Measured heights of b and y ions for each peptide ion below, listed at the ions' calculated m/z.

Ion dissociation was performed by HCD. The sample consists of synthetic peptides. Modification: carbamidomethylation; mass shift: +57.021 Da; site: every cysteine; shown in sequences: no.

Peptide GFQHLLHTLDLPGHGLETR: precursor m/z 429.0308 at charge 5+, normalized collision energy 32
```text
175.119: 11 y1
205.097: 8 b2
276.167: 45 y2
289.487: 13 y8+++
333.156: 2 b3
356.690: 68 y6++
385.201: 21 y7++
405.209: 16 y3
417.224: 15 b7++
433.728: 100 y8++
467.748: 14 b8++
470.215: 5 b4
482.588: 4 y13+++
490.270: 9 y9++
518.293: 16 y4
524.290: 2 b9++
547.783: 5 y10++
575.315: 95 y5
581.804: 41 b10++
583.299: 11 b5
603.664: 1 y16+++
604.325: 5 y11++
638.346: 1 b11++
646.350: 1 y17+++
654.849: 3 y12++
695.373: 2 y18+++
696.383: 9 b6
712.374: 12 y6
769.395: 21 y7
833.442: 3 b7
866.448: 18 y8
979.532: 1 y9
1094.559: 2 y10
1162.600: 1 b10
```

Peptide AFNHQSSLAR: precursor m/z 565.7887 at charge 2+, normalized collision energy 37
```text
175.119: 50 y1
219.113: 7 b2
246.156: 6 y2
399.714: 39 y7++
456.736: 6 y8++
533.304: 61 y5
661.363: 100 y6
798.422: 40 y7
912.465: 36 y8
```

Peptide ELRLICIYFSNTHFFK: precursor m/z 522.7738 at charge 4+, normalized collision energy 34
```text
147.113: 33 y1
243.134: 2 b2
289.658: 2 y4++
294.181: 27 y2
340.182: 2 y5++
393.221: 11 b6++
397.203: 6 y6++
397.526: 3 y9+++
399.235: 16 b3
440.719: 35 y7++
441.250: 21 y3
512.319: 29 b4
514.253: 62 y8++
578.309: 21 y4
595.785: 36 y9++
625.403: 46 b5
652.327: 3 y10++
679.356: 19 y5
732.342: 4 y11++
785.434: 49 b6
793.399: 26 y6
880.431: 100 y7
898.518: 13 b7
1027.500: 48 y8
1190.563: 21 y9
```

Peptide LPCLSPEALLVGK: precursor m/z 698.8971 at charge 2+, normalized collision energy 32
```text
147.113: 36 y1
204.134: 45 y2
211.144: 22 b2
303.203: 22 y3
371.175: 49 b3
416.287: 15 y4
484.259: 15 b4
529.371: 8 y5
571.291: 16 b5
593.829: 6 y11++
642.355: 100 y12++
826.503: 83 y8
868.423: 23 b8
913.535: 62 y9
981.507: 23 b9
1026.619: 30 y10
1094.591: 18 b10
1186.650: 32 y11
1193.660: 6 b11
```

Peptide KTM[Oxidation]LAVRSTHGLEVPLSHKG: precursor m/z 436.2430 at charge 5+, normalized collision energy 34
```text
171.100: 1 y3++
204.134: 41 y2
214.616: 6 y4++
230.150: 2 b2
319.685: 26 y6++
341.193: 24 y3
369.219: 3 y7++
377.185: 2 b3
381.210: 10 b10+++
400.217: 30 b11+++
428.225: 69 y4
437.912: 17 b12+++
454.577: 2 y13+++
480.926: 100 b13+++
490.269: 3 b4
490.282: 3 y9++
502.781: 3 b9++
513.949: 16 b14+++
518.793: 1 y10++
541.309: 16 y5
561.307: 4 b5
571.311: 6 b10++
599.822: 25 b11++
638.362: 18 y6
656.364: 11 b12++
660.375: 1 b6
681.362: 2 y13++
701.389: 3 b19+++
720.885: 38 b13++
737.430: 1 y7
770.419: 3 b14++
```

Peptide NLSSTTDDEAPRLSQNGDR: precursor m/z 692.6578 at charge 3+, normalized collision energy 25
```text
175.119: 2 y1
228.134: 16 b2
315.166: 2 b3
521.773: 2 y9++
557.292: 3 y10++
621.813: 4 y11++
679.326: 4 y12++
736.840: 5 y13++
787.364: 11 y14++
837.888: 13 y15++
881.404: 30 y16++
924.920: 100 y17++
981.462: 1 y18++
```

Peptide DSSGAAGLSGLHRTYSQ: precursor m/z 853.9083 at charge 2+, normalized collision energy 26
```text
147.076: 15 y1
203.066: 7 b2
234.108: 24 y2
290.098: 2 b3
347.120: 12 b4
397.172: 10 y3
418.157: 38 b5
489.194: 29 b6
498.219: 11 y4
524.762: 7 y9++
546.215: 30 b7
581.304: 9 y10++
605.302: 9 b13++
609.815: 41 y11++
645.333: 55 y12++
654.321: 46 y5
655.826: 28 b14++
659.299: 26 b8
680.852: 24 y13++
709.363: 41 y14++
737.358: 69 b15++
746.332: 11 b9
752.879: 51 y15++
780.874: 75 b16++
791.379: 68 y6
796.395: 87 y16++
803.353: 6 b10
904.464: 13 y7
916.437: 10 b11
961.485: 61 y8
1048.517: 100 y9
1053.496: 17 b12
1161.601: 20 y10
1209.597: 11 b13
1218.623: 64 y11
1289.660: 27 y12
1310.645: 4 b14
1360.697: 3 y13
```

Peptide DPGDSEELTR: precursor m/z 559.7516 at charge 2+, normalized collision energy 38
```text
175.119: 25 y1
213.087: 29 b2
270.108: 34 b3
276.167: 15 y2
367.688: 1 y6++
385.135: 11 b4
389.251: 25 y3
472.167: 2 b5
502.238: 26 y9++
518.293: 39 y4
601.210: 1 b6
647.336: 29 y5
730.253: 1 b7
734.368: 78 y6
843.337: 1 b8
849.395: 36 y7
906.416: 100 y8
1003.469: 3 y9
```

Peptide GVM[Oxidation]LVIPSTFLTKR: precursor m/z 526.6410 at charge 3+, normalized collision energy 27
```text
157.097: 18 b2
175.119: 2 y1
259.176: 1 y4++
303.214: 1 y2
304.133: 33 b3
332.711: 2 y5++
383.235: 2 y6++
404.262: 5 y3
417.217: 7 b4
426.751: 2 y7++
475.277: 100 y8++
516.285: 5 b5
517.346: 6 y4
531.819: 50 y9++
581.353: 25 y10++
629.369: 2 b6
637.895: 24 y11++
664.414: 4 y5
702.402: 1 b13++
711.413: 21 y12++
765.462: 3 y6
852.494: 4 y7
914.502: 1 b9
949.547: 39 y8
1062.631: 6 y9
1161.699: 2 y10
```

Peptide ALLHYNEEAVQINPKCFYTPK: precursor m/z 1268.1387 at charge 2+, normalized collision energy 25
```text
244.166: 11 y2
345.213: 13 y3
435.271: 32 b4
508.277: 9 y4
598.335: 33 b5
655.345: 14 y5
712.378: 11 b6
815.376: 23 y6
841.420: 19 b7
943.471: 8 y7
970.463: 34 b8
1014.504: 6 b17++
1040.523: 57 y8
1041.500: 36 b9
1051.007: 19 y17++
1096.036: 15 b18++
1119.536: 91 y18++
1140.568: 82 b10
1146.560: 87 b19++
1154.566: 71 y9
1176.078: 36 y19++
1268.627: 100 b11
1381.711: 64 b12
1395.709: 63 y11
1494.777: 30 y12
1495.754: 68 b13
1565.814: 28 y13
1694.857: 20 y14
1720.902: 8 b15
1937.943: 21 y16
```

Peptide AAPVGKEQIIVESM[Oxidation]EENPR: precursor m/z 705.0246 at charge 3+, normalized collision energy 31
```text
143.081: 28 b2
175.119: 32 y1
240.134: 18 b3
272.172: 90 y2
386.215: 47 y3
391.214: 13 b8++
396.171: 12 y6++
439.687: 19 y7++
447.756: 22 b9++
504.298: 13 b10++
515.257: 52 y4
553.743: 9 y9++
644.300: 66 y5
781.420: 49 b8
791.335: 37 y6
878.367: 98 y7
887.936: 14 y15++
894.504: 65 b9
985.996: 13 y17++
1007.410: 100 y8
1007.588: 15 b10
1106.478: 69 y9
1219.562: 15 y10
```

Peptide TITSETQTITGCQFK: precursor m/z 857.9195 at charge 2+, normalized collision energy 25
```text
147.113: 7 y1
215.139: 31 b2
294.181: 9 y2
316.187: 21 b3
403.219: 4 b4
422.240: 8 y3
532.261: 14 b5
582.270: 10 y4
633.309: 7 b6
639.292: 46 y5
700.330: 2 y12++
740.340: 100 y6
750.854: 35 y13++
761.368: 12 b7
853.424: 40 y7
862.415: 14 b8
954.471: 63 y8
975.499: 7 b9
1076.547: 4 b10
1082.530: 33 y9
1183.578: 55 y10
1312.620: 13 y11
1399.652: 19 y12
1500.700: 22 y13
```

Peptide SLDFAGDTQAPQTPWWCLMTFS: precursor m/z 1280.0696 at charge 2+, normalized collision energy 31
```text
201.123: 32 b2
253.118: 19 y2
316.150: 100 b3
354.166: 8 y3
463.219: 26 b4
485.206: 9 y4
534.256: 36 b5
591.277: 12 b6
706.304: 22 b7
807.352: 31 b8
935.411: 13 b9
944.400: 7 y7
1006.448: 41 b10
1227.533: 5 y9
1553.692: 7 y12
```